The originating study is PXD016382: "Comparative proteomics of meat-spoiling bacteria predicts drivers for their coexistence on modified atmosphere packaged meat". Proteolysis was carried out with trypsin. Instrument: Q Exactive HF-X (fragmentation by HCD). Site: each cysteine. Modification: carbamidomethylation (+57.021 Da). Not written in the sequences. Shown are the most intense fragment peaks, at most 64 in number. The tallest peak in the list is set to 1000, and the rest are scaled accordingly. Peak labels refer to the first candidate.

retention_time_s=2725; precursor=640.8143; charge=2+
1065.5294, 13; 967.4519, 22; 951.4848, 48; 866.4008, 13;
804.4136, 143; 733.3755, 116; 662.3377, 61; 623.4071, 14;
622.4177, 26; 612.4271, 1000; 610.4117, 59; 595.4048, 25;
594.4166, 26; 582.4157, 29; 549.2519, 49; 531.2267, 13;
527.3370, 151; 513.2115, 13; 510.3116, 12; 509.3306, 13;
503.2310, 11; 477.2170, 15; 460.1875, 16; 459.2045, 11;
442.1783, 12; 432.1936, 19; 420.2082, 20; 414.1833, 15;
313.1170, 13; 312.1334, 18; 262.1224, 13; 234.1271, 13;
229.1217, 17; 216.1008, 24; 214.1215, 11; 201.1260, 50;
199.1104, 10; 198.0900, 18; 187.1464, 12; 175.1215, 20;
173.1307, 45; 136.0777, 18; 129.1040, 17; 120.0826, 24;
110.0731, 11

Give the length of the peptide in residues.
12 residues.

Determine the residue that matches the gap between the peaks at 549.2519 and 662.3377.
Delta = 113.0858; match: leucine or isoleucine (L/I) (residue mass 113.0841).

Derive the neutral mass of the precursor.
1279.614 Da; that is (m/z − 1.00728) times 2.

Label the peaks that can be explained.
y1 at 175.1215; y3 at 420.2082; y4 at 549.2519; y5 at 662.3377; y6 at 733.3755; y7 at 804.4136; y8 at 951.4848; y9 at 1065.5294; b3 at 216.1008; b5 at 477.2170; b3-H2O at 198.0900; b4-H2O at 312.1334; b4-NH3 at 313.1170; b5-H2O at 459.2045; b5-NH3 at 460.1875; b6-NH3 at 531.2267; imm F at 120.0826

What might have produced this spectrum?
GGTNFAAIENMR
Probability: 99%
Lower-ranked matches: none

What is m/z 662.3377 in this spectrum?
The peak at m/z 662.3377 is y5: the last 5 residues (IENMR), charge 1+.

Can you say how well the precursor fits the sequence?
We calculate m/z 640.8062, so the error is +12.6 ppm.